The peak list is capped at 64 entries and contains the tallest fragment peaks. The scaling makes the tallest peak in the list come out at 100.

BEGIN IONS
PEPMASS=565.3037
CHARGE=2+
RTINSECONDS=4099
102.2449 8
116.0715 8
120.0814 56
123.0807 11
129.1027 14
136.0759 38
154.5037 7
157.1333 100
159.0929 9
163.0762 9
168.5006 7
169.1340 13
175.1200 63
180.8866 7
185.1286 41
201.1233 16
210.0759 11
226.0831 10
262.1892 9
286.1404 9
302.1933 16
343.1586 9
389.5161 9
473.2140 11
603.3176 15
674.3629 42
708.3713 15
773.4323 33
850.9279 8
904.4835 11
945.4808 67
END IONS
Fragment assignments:
m/z 175.12: y1
m/z 674.36: y5
m/z 773.43: y6
m/z 945.48: y8
m/z 185.13: b2
m/z 473.21: y3-NH3
m/z 157.13: a2
m/z 286.14: int(LGD)
m/z 159.09: W immonium
Putative IDs:
  ALGDVALWER, 99%
PTMs: none; Calculated mass: 1128.5928 Da; Precursor mass error: +0.1 ppm; Matched intensity: 55%; Bonds covered: 4 of 9; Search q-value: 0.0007; From protein: threonine--tRNA ligase (PTTT1_LOCUS45069, A0A8J9SDB7); Position in protein: 188-197

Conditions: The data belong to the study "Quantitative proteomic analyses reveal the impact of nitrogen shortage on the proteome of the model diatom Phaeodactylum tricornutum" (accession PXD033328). Source organism: Phaeodactylum tricornutum. 20 µg protein stacked in NuPAGE gel, in-gel trypsin digestion, tip-based strong cation exchange into 4 fractions, C18 desalting; nanoLC (Reprosil C18, 140 min gradient) on Q Exactive HF, data-dependent MS/MS. Sample details: strain: Pt1 CCMP2561; material: cells; time: 7 days. Protease for the digest: trypsin. Fragmentation by HCD; spectra measured on Q Exactive HF.